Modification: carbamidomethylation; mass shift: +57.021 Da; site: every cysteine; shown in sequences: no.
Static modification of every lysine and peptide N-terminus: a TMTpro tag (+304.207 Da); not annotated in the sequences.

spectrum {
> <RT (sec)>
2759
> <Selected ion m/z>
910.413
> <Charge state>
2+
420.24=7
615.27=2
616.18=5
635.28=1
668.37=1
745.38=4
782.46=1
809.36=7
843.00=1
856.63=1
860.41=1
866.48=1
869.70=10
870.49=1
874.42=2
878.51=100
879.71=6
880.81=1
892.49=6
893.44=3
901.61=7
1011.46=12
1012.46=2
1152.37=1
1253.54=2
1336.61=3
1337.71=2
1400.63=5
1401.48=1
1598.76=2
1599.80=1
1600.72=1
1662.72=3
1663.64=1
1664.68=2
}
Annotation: [(878.51, "b5-H2O"), (1011.46, "b6"), (901.61, "precursor-H2O²⁺"), (809.36, "y7"), (1012.46, "b6 13C"), (782.46, "b4"), (668.37, "b3")]
Suggested sequence: DFTNNDM[Oxidation]NQGTSR (confident)
Modifications: oxidation on M7; Formula: C66[13C]7H115N21[15N]2O29S; Matched intensity: 62%; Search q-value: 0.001; Neutral mass: 1818.811 Da

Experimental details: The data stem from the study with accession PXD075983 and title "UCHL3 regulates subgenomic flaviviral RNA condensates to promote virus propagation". Taxon: Homo sapiens. Sample details: strain: HEK293; material: streptavidin pulldown of cell lysate; extract: biotinylated proteins (BASU proximity labelling, streptavidin enrichment); mixed conditions: ZIKV sfRNA-BoxB or control RNA motif, Zika virus or mock infection. Peptides were produced with trypsin as the protease. The instrument was Q Exactive HF, and the fragmentation method was CID. Fragment m/z values are accurate only to about 0.5.